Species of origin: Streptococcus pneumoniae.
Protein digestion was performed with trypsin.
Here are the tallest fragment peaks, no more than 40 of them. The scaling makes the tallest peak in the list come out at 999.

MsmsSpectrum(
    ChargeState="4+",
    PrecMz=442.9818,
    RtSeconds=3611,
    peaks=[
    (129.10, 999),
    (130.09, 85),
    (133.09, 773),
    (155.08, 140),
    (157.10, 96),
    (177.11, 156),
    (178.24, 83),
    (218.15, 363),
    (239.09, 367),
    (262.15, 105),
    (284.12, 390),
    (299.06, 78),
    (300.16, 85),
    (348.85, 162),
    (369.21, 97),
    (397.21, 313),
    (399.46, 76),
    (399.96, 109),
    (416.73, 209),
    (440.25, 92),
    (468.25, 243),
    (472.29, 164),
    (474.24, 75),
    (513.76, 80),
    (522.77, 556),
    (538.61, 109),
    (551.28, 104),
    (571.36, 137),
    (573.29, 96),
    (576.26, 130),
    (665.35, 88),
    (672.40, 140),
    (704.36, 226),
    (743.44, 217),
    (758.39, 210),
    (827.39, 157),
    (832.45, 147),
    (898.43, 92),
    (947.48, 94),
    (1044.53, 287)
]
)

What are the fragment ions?
a2+ 129.10; y9++ 522.77; PGE internal 284.12; y2+ 218.15; PGEL internal 397.21; y9+ 1044.53; PGELA internal 468.25; y6+ 704.36; y14++ 758.39; y7++ 416.73; y9+++ 348.85; y7+ 832.45; PG internal 155.08; y5+ 576.26; y10++ 573.29; b2+ 157.10; y8+ 947.48; y12++ 665.35; GEL internal 300.16; y1-NH3+ 130.09; y9-H2O++ 513.76; y8++ 474.24

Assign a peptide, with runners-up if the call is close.
* GVPGELATPDKKENDAK | 0.95